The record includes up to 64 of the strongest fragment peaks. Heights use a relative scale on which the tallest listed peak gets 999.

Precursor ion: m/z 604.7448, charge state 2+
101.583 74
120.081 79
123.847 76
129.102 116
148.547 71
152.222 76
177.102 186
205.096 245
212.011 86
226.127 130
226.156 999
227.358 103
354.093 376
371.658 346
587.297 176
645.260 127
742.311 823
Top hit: GFC(mmts)LPPHC(mmts)SR, 90%
PTMs: methylthio (MMTS) blocking on C3 and methylthio (MMTS) blocking on C8; Molecular formula: C50H77N15O12S4; Monoisotopic mass: 1207.4759 Da; Precursor mass error: -0.7 ppm; Matched intensity: 53%; Bond coverage: 4 of 9; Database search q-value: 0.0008; Protein: Creatine kinase B-type (CKB, P12277); Taxon: Homo sapiens; Measured neutral mass: 1207.475 Da
Ion assignments:
101.583 74 none
120.081 79 imm. F
123.847 76 none
129.102 116 none
148.547 71 none
152.222 76 none
177.102 186 a2
205.096 245 b2
212.011 86 none
226.127 130 none
226.156 999 none
227.358 103 none
354.093 376 b3
371.658 346 y6^2+
587.297 176 none
645.260 127 y5
742.311 823 y6

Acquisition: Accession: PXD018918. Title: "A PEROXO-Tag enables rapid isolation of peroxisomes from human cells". Sampled organism(s): Homo sapiens. Sample details: strain: HEK293T; material: whole-cell lysate; extract: none (whole-cell digest); pool: Control-PEROXO and HA-PEROXO cells combined, high pH fractionated. Proteins were digested with trypsin. Instrument | Q Exactive HF-X.